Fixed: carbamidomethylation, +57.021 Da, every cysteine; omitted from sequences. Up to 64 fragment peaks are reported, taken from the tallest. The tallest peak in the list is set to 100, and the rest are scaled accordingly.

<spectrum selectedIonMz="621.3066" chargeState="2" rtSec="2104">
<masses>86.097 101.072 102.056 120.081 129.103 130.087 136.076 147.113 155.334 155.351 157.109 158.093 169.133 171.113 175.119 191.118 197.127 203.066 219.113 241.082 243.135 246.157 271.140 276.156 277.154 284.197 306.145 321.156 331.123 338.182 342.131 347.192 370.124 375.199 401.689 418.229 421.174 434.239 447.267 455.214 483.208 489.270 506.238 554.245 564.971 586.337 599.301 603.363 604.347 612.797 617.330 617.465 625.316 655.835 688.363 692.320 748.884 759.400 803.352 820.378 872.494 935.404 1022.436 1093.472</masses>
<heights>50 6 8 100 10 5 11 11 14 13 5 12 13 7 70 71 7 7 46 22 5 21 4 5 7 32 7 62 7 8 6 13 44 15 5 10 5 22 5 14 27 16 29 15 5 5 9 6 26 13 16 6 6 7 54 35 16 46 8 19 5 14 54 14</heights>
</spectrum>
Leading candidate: [-17.0265]-QEELAAQAAAEK
P(correct): 0.99
Mods: cyclisation to pyroglutamate on the N-terminus | Molecular formula: C52H84N14O21 | Calculated mass: 1240.5935 Da | Precursor mass error: +4.1 ppm | Share of listed intensity explained: 31% | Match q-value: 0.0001 | Species: Psylliodes chrysocephalus | Neutral mass: 1240.599 Da
Marked peaks:
m/z 147.113: y1
m/z 276.156: y2
m/z 347.192: y3
m/z 418.229: y4
m/z 489.270: y5
m/z 617.330: y6
m/z 688.363: y7
m/z 759.400: y8
m/z 241.082: b2
m/z 370.124: b3
m/z 483.208: b4
m/z 554.245: b5
m/z 129.103: y1-H2O
m/z 130.087: y1-NH3
m/z 342.131: a3
m/z 455.214: a4
m/z 271.140: int(AAQ)
m/z 86.097: Imm-L/I
m/z 101.072: Imm-Q
m/z 102.056: Imm-E
Likely interfering peptide: FASDQWMEAR (2+), giving y1 175.119, b2 219.113, y2 246.157, b3 306.145, y3 375.199, b4 421.174, y4 506.238, y5 692.320, y6 820.378, y7 935.404, y8 1022.436, y9 1093.472

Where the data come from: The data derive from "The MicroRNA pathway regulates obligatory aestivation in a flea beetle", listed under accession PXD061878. The analysed material came from Psylliodes chrysocephalus. Proteins were cut into peptides with trypsin. Instrument and fragmentation method: Q Exactive, HCD.